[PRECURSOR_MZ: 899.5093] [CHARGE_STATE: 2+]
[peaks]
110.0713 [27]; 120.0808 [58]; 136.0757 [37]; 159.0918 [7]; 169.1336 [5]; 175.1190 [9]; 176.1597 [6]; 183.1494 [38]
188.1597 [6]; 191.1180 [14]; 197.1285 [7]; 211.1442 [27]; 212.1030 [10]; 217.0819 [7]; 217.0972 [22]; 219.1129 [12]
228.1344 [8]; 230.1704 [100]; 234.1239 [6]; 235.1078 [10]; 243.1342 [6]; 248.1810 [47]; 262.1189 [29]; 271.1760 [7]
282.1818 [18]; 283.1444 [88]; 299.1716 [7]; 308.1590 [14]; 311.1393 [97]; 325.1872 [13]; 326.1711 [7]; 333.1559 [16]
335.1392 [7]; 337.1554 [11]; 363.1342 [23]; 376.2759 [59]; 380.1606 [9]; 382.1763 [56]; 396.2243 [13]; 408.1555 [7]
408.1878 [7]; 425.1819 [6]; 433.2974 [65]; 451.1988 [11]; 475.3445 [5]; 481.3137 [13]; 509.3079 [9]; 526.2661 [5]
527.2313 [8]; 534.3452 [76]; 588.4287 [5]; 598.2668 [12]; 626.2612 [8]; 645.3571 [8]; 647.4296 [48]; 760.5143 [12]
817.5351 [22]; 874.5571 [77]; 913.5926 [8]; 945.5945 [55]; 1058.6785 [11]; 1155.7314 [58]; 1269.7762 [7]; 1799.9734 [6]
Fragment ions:
Imm-F	120.0808
Imm-Y	136.0757
int. PL-28	183.1494
int. AF-28	191.1180
int. PL	211.1442
int. NP	212.1030
int. AF	219.1129
int. GGL	228.1344
tag ion	230.1704
int. FN-28	234.1239
int. YA	235.1078
int. FN	262.1189
int. PLA	282.1818
a2	283.1444
int. LAGG	299.1716
b2	311.1393
int. NPL	325.1872
int. AFN	333.1559
y1	376.2759
b3	382.1763
int. NPLA	396.2243
y2	433.2974
int. PLAGGL	509.3079
y3	534.3452
b5-17	626.2612
y4	647.4296
y5	760.5143
y6	817.5351
y7	874.5571
y8	945.5945
y9	1058.6785
y10	1155.7314
y11	1269.7762
ID: FYAFNPLAGGLLTGK(tmt)
P(correct): 99%
Formula: C84[13C]4H133N18[15N]O21
Precursor error: +0.7 ppm
Bonds covered: 13 of 14
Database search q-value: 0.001
Protein: Aldo-keto reductase family 7 member A3 (AKR7A3, O95154)
Taxon: Homo sapiens
Neutral mass: 1797.004 Da
Residues the ladder does not order: F1-Y2

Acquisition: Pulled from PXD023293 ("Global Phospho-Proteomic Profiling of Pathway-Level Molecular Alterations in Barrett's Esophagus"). The sample under study is from Homo sapiens. Conditions of this sample: material: esophageal biopsy; multiplexed: Barrett's esophagus, paired adjacent normal and non-Barrett's control biopsies. Protein cleavage by trypsin. Mass spectrometer used: Q Exactive HF-X. Charge deconvolution was applied to those fragments whose charge was readable.